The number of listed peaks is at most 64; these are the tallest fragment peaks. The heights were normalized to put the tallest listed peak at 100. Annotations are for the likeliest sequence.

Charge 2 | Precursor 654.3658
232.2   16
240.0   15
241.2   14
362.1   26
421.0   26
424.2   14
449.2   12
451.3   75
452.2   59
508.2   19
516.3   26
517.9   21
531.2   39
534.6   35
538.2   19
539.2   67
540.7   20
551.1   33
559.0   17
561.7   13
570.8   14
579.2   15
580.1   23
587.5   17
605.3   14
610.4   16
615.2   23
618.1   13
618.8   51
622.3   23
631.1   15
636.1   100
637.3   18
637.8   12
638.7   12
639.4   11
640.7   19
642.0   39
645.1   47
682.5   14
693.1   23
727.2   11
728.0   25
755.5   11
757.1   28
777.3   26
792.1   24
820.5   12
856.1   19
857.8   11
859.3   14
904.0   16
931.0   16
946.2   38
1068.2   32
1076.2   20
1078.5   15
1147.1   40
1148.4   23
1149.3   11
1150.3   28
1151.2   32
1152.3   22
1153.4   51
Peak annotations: y2 = 232.2, y5 = 531.2, y7 = 757.1, y8 = 856.1, b2 = 551.1, b4 = 777.3, a1 = 424.2, p-H2O++ = 645.1
First choice: (tmtpro)-FVPEGIEGR
Reliability: 85%
Runners-up: another sequence or form, 15%
Theoretical neutral mass: 1306.7206 Da
Bonds covered: 4 of 8
Observed mass: 1306.717 Da
Order not fixed by the main ion series: P3-E4, G5-E7, G8-R9

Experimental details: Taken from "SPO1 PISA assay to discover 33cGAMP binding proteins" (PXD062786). Sampled organism(s): Bacillus phage SPO1. Sample conditions: material: phage-infected cell lysate; extract: soluble protein after heat treatment (PISA); multiplexed conditions: buffer control, 3′3′-cGAMP 200 µM, 3′3′-cGG 200 µM; heat gradient 48–58 °C. Enzyme used for proteolysis: trypsin. Instrument: Orbitrap Eclipse; fragmentation: CID. Fragment masses are of low resolution, good to about 0.5 m/z.